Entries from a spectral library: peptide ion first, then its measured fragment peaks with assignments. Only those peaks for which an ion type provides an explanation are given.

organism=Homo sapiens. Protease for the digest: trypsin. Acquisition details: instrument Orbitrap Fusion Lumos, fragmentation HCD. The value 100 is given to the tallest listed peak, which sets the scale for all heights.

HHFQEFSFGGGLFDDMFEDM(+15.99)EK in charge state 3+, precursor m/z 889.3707
263.103 13 int(FD)
275.125 27 b2
359.192 13 y3-CH4SO
378.130 16 int(FDD)
423.190 26 y3
448.196 26 b7-H2O++
457.200 19 b7++
538.217 30 y4
550.251 19 b4
559.247 21 b9++
587.756 28 b10++
616.268 63 b11++
667.261 36 y5
672.810 18 b12++
679.295 38 b5
750.331 19 y6-CH4SO
814.327 67 y6
826.364 33 b6
861.366 15 b15++
895.383 43 b7-H2O
913.394 35 b7
945.368 32 y7
996.397 25 y8-CH4SO
1042.455 17 b8-H2O
1060.396 45 y8
1111.423 44 y9-CH4SO
1117.482 21 b9
1174.500 19 b10
1175.421 79 y9
1231.525 99 b11
1258.491 44 y10-CH4SO
1322.488 100 y10
1344.610 32 b12
1345.612 35 b12 M+1
1606.646 15 y14
Chance of being right: 0.99

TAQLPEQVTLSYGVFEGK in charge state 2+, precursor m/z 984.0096
173.092 8 b2
200.103 3 int(AQ)
204.134 5 y2
214.155 6 int(QL-CO)
227.102 4 int(PE)
242.150 4 int(QL)
283.140 3 b3-H2O
301.150 46 b3
315.165 2 y3-H2O
333.177 3 y3
355.161 12 int(PEQ)
386.240 6 a4
396.224 2 b4-H2O
414.234 15 b4
454.229 8 int(PEQV)
480.245 12 y4
555.276 3 int(PEQVT)
579.314 2 y5
636.334 11 y6
668.361 4 int(PEQVTL)
768.388 4 b7
777.394 17 y14++
799.396 9 y7
833.936 7 y15++
867.454 4 b8
886.428 23 y8
888.957 2 y16-H2O++
968.494 2 b9
999.512 12 y9
1100.558 30 y10
1199.626 12 y11
1310.662 3 y12-NH3
1327.685 8 y12
1456.724 6 y13
1535.765 4 y14-H2O
1536.759 5 y14-NH3
1553.777 100 y14
1666.861 7 y15
Chance of being right: 0.99

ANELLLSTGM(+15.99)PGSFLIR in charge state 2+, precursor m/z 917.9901
175.119 46 y1
186.087 20 b2
288.202 13 y2
315.129 44 b3
428.213 33 b4
513.304 18 a5
524.271 15 b5-NH3
541.297 15 b5
637.353 13 b6-NH3
789.459 78 y7
929.524 19 y9-CH4SO
993.513 48 y9
1094.562 38 y10
1117.595 53 y11-CH4SO
1181.595 100 y11
1230.674 18 y12-CH4SO
1231.684 22 y12-CH4SO M+1
1294.676 60 y12
1407.765 24 y13
Chance of being right: 0.99